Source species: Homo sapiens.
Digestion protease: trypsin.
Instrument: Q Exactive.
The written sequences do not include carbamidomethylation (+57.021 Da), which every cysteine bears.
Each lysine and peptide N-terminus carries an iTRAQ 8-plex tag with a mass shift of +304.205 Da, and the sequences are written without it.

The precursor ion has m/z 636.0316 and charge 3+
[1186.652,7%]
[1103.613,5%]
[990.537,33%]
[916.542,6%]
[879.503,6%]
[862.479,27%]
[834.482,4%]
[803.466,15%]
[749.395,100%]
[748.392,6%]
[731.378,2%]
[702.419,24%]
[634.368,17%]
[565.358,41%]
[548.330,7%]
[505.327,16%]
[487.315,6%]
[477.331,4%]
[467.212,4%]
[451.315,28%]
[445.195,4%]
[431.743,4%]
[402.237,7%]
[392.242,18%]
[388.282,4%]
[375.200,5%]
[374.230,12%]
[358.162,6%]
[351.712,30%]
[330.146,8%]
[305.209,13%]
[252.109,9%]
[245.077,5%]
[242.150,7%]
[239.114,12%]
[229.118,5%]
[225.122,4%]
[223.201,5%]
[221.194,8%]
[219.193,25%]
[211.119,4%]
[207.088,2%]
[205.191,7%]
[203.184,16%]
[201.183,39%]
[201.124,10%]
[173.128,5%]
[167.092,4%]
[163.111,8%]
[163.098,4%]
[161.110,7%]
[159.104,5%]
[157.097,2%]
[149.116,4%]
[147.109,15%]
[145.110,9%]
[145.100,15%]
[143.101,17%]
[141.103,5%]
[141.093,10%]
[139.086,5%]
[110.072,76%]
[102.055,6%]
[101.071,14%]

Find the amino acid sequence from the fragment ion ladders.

Taking the precursor at m/z 636.0316 with its charge of 3+, we get a neutral mass of 1905.073 Da.

The y ladder begins at 19.018 (water plus a proton) and is read from the C-terminus:
y1 451.315: +432.297 = K(+304.21)
y2 565.358: +114.043 = N
y3 702.419: +137.061 = H
y4 803.466: +101.047 = T
y5 916.542: +113.076 = L/I
MH+ exceeds the last y ion by 989.54, corresponding to residues not identified by this step

b series, N-terminal residue first, counted from a proton (1.007):
b1 392.242: +391.235 = S with the terminal +304.21
b2 505.327: +113.085 = L/I
b3 634.368: +129.041 = E
b4 749.395: +115.027 = D
b5 862.479: +113.084 = L/I
b6 990.537: +128.058 = Q
b7 1103.613: +113.076 = L/I

For the matched peptide, SLEDLQLTHNK, the calculated mass is 1905.078 Da. Telling L from I takes more than these masses.

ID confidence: 0.99
Fragment annotation: immonium Q (101.071), immonium E (102.055), immonium H (110.072), internal-DL-CO (201.124), internal-TH-CO (211.119), internal-DL (229.118), internal-TH (239.114), internal-LQ (242.150), internal-ED (245.077), internal-HN (252.109), cleaved tag (305.209), y3++ (351.712), internal-LED (358.162), b1 (392.242), y4++ (402.237), y1 (451.315), a2 (477.331), b2-H2O (487.315), b2 (505.327), y2-NH3 (548.330), y2 (565.358), b3 (634.368), y3 (702.419), b4-H2O (731.378), b4 (749.395), y4 (803.466), a5 (834.482), b5 (862.479), y5 (916.542), b6 (990.537), b7 (1103.613), b8-H2O (1186.652)